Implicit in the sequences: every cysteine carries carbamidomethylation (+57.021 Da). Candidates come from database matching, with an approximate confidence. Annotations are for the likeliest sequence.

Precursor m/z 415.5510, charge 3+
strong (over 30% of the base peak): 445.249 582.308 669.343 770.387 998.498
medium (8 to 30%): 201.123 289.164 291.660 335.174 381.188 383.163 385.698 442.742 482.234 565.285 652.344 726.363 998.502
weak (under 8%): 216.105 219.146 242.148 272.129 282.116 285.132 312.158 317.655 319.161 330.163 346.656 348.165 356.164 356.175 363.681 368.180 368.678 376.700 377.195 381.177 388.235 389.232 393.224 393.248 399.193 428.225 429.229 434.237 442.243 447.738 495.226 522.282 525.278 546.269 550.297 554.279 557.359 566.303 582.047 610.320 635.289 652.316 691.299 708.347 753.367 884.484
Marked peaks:
219.146  a2+
289.164  y2+
291.660  y5++
312.158  int DLT-H2O
330.163  int DLT
335.174  y6++
376.700  y7-H2O++
381.188  int SHGV
385.698  y7++
388.235  y3+
428.225  y4-NH3+
442.243  y8++
445.249  y4+
565.285  y5-NH3+
582.308  y5+
652.316  y6-NH3+
669.343  y6+
753.367  y7-NH3+
770.387  y7+
998.502  y9+
Putative IDs: {"FVDLTSHGVNR": "firm, 99%"}
Mods: none | Chemical formula: C54H85N17O17 | Matched intensity: 64% | Cleavages seen: 8 of 10 | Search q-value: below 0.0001 | Species: Caulobacter vibrioides | Stretches of unproven order: F1-V2, N10-R11

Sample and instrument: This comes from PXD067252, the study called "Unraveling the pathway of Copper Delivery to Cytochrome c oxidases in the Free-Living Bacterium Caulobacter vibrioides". The sample is from Caulobacter vibrioides NA1000. Conditions of this sample: strain: NA1000; material: whole cells. Protein digestion was performed with trypsin. Run on timsTOF Pro.